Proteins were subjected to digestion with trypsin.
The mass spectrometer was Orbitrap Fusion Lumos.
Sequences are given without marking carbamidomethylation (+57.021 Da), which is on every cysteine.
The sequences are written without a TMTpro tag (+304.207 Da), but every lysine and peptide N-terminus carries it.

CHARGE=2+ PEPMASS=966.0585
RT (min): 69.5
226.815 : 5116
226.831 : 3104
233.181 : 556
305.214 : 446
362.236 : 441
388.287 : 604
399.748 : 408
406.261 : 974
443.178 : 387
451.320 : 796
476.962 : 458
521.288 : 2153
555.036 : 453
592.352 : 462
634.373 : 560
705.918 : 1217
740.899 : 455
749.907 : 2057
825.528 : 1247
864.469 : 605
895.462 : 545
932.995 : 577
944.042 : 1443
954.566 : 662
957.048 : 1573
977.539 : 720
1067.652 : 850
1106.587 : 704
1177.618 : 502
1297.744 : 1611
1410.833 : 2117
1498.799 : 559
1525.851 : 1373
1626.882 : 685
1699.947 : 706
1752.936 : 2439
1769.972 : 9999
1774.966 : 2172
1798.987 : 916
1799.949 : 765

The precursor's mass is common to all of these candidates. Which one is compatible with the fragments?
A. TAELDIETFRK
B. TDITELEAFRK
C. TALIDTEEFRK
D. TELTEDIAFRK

TDITELEAFRK, candidate B. Match counts for b and y ions: 5 for A, 16 for B, 5 for C and 7 for D.

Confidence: high
Explained peaks: 305.214 [intact tag]; 406.261 [b1]; 451.320 [y1]; 521.288 [b2]; 634.373 [b3]; 705.918 [y9^2]; 740.899 [b10^2]; 825.528 [y4]; 864.469 [b5]; 954.566 [y5]; 957.048 [parent-H2O^2]; 977.539 [b6]; 1067.652 [y6]; 1106.587 [b7]; 1177.618 [b8]; 1297.744 [y8]; 1410.833 [y9]; 1525.851 [y10]